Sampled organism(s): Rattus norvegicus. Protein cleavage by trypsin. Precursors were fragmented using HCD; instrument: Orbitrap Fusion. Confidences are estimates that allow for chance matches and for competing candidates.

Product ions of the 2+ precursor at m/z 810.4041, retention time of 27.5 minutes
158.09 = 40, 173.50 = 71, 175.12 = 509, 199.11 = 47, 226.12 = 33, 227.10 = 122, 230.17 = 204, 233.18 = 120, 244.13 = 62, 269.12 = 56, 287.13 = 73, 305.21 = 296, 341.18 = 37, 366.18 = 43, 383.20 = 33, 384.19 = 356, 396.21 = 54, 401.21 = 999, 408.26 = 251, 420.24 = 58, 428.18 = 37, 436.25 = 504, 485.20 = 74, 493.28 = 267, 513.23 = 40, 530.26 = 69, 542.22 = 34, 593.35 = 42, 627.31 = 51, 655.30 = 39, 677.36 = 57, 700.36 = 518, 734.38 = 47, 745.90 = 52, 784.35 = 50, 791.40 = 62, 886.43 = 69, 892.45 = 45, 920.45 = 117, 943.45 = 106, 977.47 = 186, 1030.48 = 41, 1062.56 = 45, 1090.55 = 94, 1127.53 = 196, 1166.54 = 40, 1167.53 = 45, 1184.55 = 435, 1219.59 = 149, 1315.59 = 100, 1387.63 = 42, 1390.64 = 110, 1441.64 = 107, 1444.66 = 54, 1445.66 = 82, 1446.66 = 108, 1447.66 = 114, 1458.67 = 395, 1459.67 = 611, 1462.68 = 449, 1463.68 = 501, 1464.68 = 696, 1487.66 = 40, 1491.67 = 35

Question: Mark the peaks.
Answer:
* 175.12 = y1 +R
* 401.21 = y3 +PE
* 530.26 = y4 +E
* 700.36 = y6 +GI
* 886.43 = y8 +GE
* 943.45 = y9 +G
* 1030.48 = y10 +S
* 1127.53 = y11 +P
* 1184.55 = y12 +G
* 436.25 = b1 +(tmtpro)-M
* 493.28 = b2 +G
* 677.36 = b4 +PS
* 734.38 = b5 +G
* 791.40 = b6 +G
* 920.45 = b7 +E
* 977.47 = b8 +G
* 1090.55 = b9 +I
* 1219.59 = b10 +E
* 158.09 = y1-NH3
* 287.13 = y2-NH3
* 383.20 = y3-H2O
* 384.19 = y3-NH3
* 513.23 = y4-NH3
* 1166.54 = y12-H2O
* 1167.53 = y12-NH3
* 408.26 = a1
* 892.45 = a7
* 1062.56 = a9
* 199.11 = int EP-CO
* 227.10 = int EP
* 428.18 = int PSGGE
* 485.20 = int PSGGEG
* 305.21 = tag ion

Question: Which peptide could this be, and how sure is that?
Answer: (tmtpro)-MGPSGGEGIEPER (99%)

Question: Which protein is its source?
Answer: LIM and SH3 domain protein 1 (Lasp1, Q99MZ8), residues 131 to 143.

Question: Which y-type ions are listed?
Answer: y1, y3, y4, y6, y8, y9, y10, y11 and y12.

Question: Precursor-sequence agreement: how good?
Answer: With a calculated m/z of 810.4046, the error comes to -0.6 ppm.